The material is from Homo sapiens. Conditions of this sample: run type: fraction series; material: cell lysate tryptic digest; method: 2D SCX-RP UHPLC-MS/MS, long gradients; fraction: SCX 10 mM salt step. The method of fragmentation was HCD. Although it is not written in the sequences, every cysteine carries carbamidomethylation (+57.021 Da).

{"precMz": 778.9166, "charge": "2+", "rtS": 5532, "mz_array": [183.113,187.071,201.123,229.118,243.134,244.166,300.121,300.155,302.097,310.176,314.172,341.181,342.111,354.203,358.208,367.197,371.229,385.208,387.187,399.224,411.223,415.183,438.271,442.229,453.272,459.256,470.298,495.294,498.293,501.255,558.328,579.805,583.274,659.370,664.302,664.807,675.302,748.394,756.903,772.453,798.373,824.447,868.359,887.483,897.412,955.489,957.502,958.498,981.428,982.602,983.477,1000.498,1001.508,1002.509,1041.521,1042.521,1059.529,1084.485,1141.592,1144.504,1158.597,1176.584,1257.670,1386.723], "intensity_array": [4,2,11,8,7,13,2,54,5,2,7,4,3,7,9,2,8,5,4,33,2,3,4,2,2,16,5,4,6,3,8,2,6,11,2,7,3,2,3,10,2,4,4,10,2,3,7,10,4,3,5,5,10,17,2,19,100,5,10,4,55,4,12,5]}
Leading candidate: GIQ(+0.98)VVGDDLTVTNPK (secure)
Modified residues: deamidation on Q3
Elemental formula: C67H113N17O25
Intensity explained: 70%
Neutral mass: 1555.819 Da
Residues the ladder does not order: G1-I2, P14-K15
Ions assigned:
mz,ion
183.113,int. TV-H2O
201.123,int. TV
229.118,int. Q(+0.98)V
243.134,int. IQ(+0.98)
244.166,y2
300.155,b3
341.181,y3-NH3
358.208,y3
371.229,a4
385.208,int. Q(+0.98)VVG
399.224,b4
442.229,y4-NH3
459.256,y4
470.298,a5
498.293,b5
558.328,y5
579.805,y11++
659.370,y6
772.453,y7
887.483,y8
1002.509,y9
1041.521,y10-H2O
1059.529,y10
1158.597,y11
1257.670,y12
1386.723,y13